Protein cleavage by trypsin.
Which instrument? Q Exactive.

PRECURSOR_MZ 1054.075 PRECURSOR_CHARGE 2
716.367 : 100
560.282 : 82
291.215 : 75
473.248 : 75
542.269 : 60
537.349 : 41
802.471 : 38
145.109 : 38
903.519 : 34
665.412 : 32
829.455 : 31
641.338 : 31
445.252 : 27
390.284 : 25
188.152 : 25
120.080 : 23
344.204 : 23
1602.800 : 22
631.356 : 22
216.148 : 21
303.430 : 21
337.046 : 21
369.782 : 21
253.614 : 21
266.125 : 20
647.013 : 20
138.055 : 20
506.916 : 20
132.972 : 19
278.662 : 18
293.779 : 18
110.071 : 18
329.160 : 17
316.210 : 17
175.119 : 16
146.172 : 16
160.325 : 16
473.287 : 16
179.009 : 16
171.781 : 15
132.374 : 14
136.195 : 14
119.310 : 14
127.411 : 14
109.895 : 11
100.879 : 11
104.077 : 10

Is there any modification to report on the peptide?
Yes. On the peptide: an iTRAQ 4-plex tag on the N-terminus and an iTRAQ 4-plex tag on K16.

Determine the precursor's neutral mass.
The calculation (m/z − 1.00728) × 2 returns 2106.135 Da.

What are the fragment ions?
imm(H) (110.071) | imm(F) (120.080) | intact tag (145.109) | a1 (188.152) | b1 (216.148) | int HQ (266.125) | y1 (291.215) | a2 (316.210) | b2 (344.204) | y2 (390.284) | a3 (445.252) | b3 (473.248) | y3 (537.349) | b4-H2O (542.269) | b4 (560.282) | b5-H2O (641.338) | y4 (665.412) | b6 (716.367) | y5 (802.471) | b7 (829.455) | y6 (903.519)

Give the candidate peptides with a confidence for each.
[+144.1021]-AQESVGIFEVTHQFVK[+144.1021] - firm

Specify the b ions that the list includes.
b1, b2, b3, b4, b6 and b7.

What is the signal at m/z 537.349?
At m/z 537.349 the ion is y3, which denotes the last 3 residues (FVK), charge 1+.